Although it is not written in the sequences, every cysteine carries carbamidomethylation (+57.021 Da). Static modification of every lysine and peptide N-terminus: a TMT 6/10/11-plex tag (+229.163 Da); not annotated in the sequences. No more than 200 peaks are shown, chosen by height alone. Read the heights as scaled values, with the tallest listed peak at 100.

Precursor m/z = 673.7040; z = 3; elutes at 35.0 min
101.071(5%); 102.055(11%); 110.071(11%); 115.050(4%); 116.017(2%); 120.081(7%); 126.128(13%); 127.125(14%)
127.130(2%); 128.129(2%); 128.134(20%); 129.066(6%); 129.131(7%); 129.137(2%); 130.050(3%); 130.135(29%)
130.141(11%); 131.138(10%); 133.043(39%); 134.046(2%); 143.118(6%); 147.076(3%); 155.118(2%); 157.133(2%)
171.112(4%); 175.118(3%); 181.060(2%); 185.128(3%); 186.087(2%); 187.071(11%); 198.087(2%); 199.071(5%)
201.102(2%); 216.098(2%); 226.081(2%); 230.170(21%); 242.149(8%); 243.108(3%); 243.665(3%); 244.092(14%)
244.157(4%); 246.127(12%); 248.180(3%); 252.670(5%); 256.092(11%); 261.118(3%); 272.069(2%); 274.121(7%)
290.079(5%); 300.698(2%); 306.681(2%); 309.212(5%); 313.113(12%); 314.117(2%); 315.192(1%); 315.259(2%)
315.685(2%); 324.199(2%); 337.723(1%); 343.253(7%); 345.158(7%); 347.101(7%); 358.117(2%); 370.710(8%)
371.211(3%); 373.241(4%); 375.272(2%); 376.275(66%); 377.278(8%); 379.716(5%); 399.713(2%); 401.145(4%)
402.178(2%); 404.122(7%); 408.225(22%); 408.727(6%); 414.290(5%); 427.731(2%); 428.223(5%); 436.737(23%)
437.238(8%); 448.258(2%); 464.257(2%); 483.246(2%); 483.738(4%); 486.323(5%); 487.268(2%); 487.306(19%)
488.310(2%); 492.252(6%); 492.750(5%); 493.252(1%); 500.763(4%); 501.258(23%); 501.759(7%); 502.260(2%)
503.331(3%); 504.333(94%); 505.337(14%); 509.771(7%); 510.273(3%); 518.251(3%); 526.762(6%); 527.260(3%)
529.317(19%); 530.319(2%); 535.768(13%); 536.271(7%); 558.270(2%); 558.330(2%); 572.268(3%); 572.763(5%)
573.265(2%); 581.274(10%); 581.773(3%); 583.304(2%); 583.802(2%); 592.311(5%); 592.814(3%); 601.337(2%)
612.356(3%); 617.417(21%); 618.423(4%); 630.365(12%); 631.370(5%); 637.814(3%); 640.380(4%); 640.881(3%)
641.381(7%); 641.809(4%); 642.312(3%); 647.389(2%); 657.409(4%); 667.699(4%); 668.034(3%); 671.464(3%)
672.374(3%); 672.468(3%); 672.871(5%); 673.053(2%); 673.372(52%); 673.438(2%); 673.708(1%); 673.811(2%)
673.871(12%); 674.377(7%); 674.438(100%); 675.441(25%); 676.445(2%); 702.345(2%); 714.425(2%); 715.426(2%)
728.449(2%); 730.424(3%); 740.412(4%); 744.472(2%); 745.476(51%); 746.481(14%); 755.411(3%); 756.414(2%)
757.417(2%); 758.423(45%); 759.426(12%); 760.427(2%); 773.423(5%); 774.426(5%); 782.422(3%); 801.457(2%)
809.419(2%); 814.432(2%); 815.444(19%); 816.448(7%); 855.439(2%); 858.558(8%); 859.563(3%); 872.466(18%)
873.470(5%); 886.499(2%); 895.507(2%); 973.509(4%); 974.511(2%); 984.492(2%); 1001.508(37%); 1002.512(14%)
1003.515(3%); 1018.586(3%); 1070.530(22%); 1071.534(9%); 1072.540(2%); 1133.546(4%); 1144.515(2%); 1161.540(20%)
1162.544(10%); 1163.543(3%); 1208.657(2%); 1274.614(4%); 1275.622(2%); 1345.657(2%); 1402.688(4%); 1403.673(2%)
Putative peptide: IADTQGGECLAGLQK
Match probability: 99%
Competing matches: none
Molecular formula: C80[13C]8H149N21[15N]2O28S
Calculated monoisotopic mass: 2018.0872 Da
Explained intensity: 59%
From protein: Threonine synthase (thrC, A0A6P1ZHD2)
Protein's organism: Oceanidesulfovibrio marinus
Peptide ends: one end was not made by the enzyme
Residues whose order the peaks leave open: none
Peak annotations: 504.33 [y2] | 376.28 [y1] | 745.48 [y5] | 758.42 [b5] | 133.04 [imm(C(cam))] | 1001.51 [b8] | 130.14 [reporter] | 617.42 [y3] | 230.17 [whole tag] | 1161.54 [b9] | 128.13 [reporter] | 529.32 [b3] | 815.44 [b6] | 487.31 [y2-NH3] | 872.47 [b7] | 244.09 [int. GGE] | 746.48 [y5 isotope] | 1002.51 [b8 isotope] | 505.34 [y2 isotope] | 127.13 [reporter] | 126.13 [reporter] | 246.13 [int. CL-CO] | 759.43 [b5 isotope] | 630.37 [b4] | 187.07 [int. AD] | 130.14 [reporter] | 102.06 [imm(E)] | 1162.54 [b9 isotope] | 131.14 [reporter] | 858.56 [y6] | 242.15 [int. LQ] | 377.28 [y1 isotope] | 129.13 [reporter] | 404.12 [int. GGEC] | 816.45 [b6 isotope] | 343.25 [b1] | 347.10 [int. GEC] | 345.16 [int. CLA] | 274.12 [int. CL] | 143.12 [int. GL-CO] | 129.07 [int. AG] | 873.47 [b7 isotope] | 101.07 [imm(Q)] | 290.08 [int. EC] | 252.67 [y2^2+] | 486.32 [y2-H2O] | 414.29 [b2] | 631.37 [b4 isotope] | 309.21 [y3^2+] | 244.16 [y2-NH3^2+] | 115.05 [int. GG] | 740.41 [b5-H2O] | 1402.69 [b12] | 973.51 [a8] | 1274.61 [b10] | 171.11 [int. GL] | 657.41 [y4-NH3] | 618.42 [y3 isotope] | 667.70 [prec-H2O^3+] | 373.24 [y5^2+] | 1133.55 [a9] | 243.11 [int. QGG] | 859.56 [y6 isotope] | 612.36 [b4-H2O] | 1003.52 [b8 2nd isotope] | 730.42 [a5] | 1018.59 [y7] | 668.03 [prec-H2O^3+ isotope] | 185.13 [int. LA] | 1163.54 [b9 2nd isotope] | 1144.52 [b9-NH3] | 530.32 [b3 isotope] | 728.45 [y5-NH3] | 1345.66 [b11] | 1275.62 [b10 isotope] | 157.13 [int. LA-CO] | 488.31 [y2-NH3 isotope] | 186.09 [int. QG] | 402.18 [int. CLAG] | 315.26 [a1] | 300.70 [y3-NH3^2+] | 974.51 [a8 isotope] | 760.43 [b5 2nd isotope] | 226.08 [int. GGE-H2O] | 127.13 [reporter] | 129.14 [reporter] | 128.13 [reporter] | 855.44 [b7-NH3] | 134.05 [imm(C(cam)) isotope] | 272.07 [int. EC-H2O] | 337.72 [y4^2+]

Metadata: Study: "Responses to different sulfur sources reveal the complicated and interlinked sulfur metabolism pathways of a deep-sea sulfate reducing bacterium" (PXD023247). Derived from Oceanidesulfovibrio marinus. Sample conditions: run type: fraction series; strain: CS1; material: cells. Proteolysis was carried out with trypsin. Peptides were fragmented with HCD and the spectra were recorded on Q Exactive Plus.